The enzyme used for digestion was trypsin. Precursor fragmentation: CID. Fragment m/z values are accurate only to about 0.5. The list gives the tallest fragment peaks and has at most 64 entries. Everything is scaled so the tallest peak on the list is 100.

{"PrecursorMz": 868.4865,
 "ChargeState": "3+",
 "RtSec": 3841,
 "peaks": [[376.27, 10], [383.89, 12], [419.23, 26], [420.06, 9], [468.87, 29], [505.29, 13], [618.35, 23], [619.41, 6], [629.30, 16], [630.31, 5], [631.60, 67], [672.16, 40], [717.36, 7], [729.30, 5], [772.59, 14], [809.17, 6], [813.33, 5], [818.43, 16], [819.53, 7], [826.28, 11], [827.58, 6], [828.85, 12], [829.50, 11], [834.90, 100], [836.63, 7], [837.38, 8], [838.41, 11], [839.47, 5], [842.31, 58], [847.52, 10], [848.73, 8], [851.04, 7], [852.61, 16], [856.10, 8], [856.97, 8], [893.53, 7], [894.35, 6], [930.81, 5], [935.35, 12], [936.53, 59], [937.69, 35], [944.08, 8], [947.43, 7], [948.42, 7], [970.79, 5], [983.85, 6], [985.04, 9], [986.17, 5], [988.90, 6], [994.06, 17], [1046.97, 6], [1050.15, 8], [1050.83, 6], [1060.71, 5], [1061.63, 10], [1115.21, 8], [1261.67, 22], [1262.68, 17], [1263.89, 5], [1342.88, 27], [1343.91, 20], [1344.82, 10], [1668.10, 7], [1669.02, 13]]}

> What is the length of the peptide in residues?
It has 21 residues.

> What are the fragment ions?
376.27	y1
383.89	b6++
419.23	b7++
468.87	b8++
505.29	y2
618.35	y3
619.41	y3 isotope
629.30	b5
630.31	b5 isotope
631.60	b11++
672.16	y10++
717.36	y4
729.30	y11++
772.59	b14++
818.43	y5
819.53	y5 isotope
828.85	b15++
834.90	y13++
837.38	b7
893.53	b16++
936.53	b8
937.69	b8 isotope
944.08	b17++
947.43	y6
1050.15	b19++
1060.71	y7
1261.67	b11
1262.68	b11 isotope
1342.88	y10
1343.91	y10 isotope

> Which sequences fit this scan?
[TMT6plex]-AVGGDHAVPLDPGQLETVLEK[TMT6plex]
Posterior probability: 0.99